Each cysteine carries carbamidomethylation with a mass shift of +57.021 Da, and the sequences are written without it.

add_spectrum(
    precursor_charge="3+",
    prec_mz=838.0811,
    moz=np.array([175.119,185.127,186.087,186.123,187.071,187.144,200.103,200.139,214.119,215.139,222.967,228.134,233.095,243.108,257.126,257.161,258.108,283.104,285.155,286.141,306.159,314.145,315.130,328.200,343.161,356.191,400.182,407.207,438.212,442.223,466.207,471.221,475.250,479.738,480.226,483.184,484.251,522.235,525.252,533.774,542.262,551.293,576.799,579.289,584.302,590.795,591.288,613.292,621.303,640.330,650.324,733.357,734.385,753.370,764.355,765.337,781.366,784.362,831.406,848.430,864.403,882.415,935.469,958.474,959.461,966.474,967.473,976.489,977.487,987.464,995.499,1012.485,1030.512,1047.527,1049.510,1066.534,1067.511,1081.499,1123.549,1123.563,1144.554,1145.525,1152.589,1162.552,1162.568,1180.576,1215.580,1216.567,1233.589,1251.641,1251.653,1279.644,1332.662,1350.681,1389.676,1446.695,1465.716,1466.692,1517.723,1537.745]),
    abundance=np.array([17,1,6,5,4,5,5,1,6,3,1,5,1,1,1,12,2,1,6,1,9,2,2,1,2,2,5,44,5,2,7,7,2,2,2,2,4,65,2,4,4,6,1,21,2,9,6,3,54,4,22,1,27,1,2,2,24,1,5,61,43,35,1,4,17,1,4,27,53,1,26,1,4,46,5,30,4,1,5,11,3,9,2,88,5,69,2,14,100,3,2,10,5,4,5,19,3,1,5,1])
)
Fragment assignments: 175.119 y1 | 185.127 int(LA) | 186.087 int(AGG) | 187.071 int(AD) | 187.144 int(TI-CO) | 200.103 int(AQ) | 200.139 int(NL-CO) | 214.119 int(GGV) | 215.139 int(TI) | 228.134 int(NL) | 233.095 int(MT) | 243.108 int(QN) | 258.108 int(ADA) | 285.155 int(AGGV) | 286.141 int(VAD) | 306.159 y2 | 314.145 int(AQN) | 315.130 int(DAQ) | 343.161 int(GVAD) | 356.191 int(QNL) | 407.207 y3 | 438.212 a4 | 466.207 b4 | 479.738 y8-H2O(2+) | 522.235 y4 | 525.252 b10-NH3(2+) | 533.774 b10(2+) | 551.293 a5 | 579.289 b5 | 590.795 b12(2+) | 621.303 y5 | 640.330 b13(2+) | 650.324 b6 | 733.357 b15(2+) | 734.385 y6 | 753.370 a7 | 781.366 b7 | 831.406 y7-NH3 | 848.430 y7 | 864.403 b8-H2O | 882.415 b8 | 958.474 y8-H2O | 959.461 y8-NH3 | 967.473 y19(2+) | 976.489 y8 | 977.487 b9-H2O | 995.499 b9 | 1047.527 y9 | 1049.510 b10-NH3 | 1066.534 b10 | 1123.563 b11 | 1144.554 y10-H2O | 1145.525 y10-NH3 | 1152.589 a12 | 1162.552 y10 | 1162.568 b12-H2O | 1180.576 b12 | 1215.580 y11-H2O | 1216.567 y11-NH3 | 1233.589 y11 | 1251.653 a13 | 1279.644 b13 | 1332.662 y12 | 1350.681 b14 | 1389.676 y13 | 1446.695 y14 | 1465.716 b15 | 1517.723 y15
Best hit: VDNHLAMTIAGGVADAQNLVDTMR, firm, 99%
Modified residues: none; Molecular formula: C104H174N32O36S2; Monoisotopic mass: 2511.2210 Da; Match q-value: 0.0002; From protein: Proteasome subunit beta (psmB2, A0A060HI51); Residues: 56-79; Observed mass: 2511.221 Da

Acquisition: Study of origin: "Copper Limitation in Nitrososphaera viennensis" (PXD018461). The sample is from Nitrososphaera viennensis EN76. Experimental condition: strain: EN76; material: cells; treatment: copper limitation (TETA chelator); time: 13 days; extract: TRIzol protein extract. The peptides result from digestion with trypsin. What were the spectra measured on? Q Exactive Plus. The software merged each recognised isotope cluster into one peak at charge 1.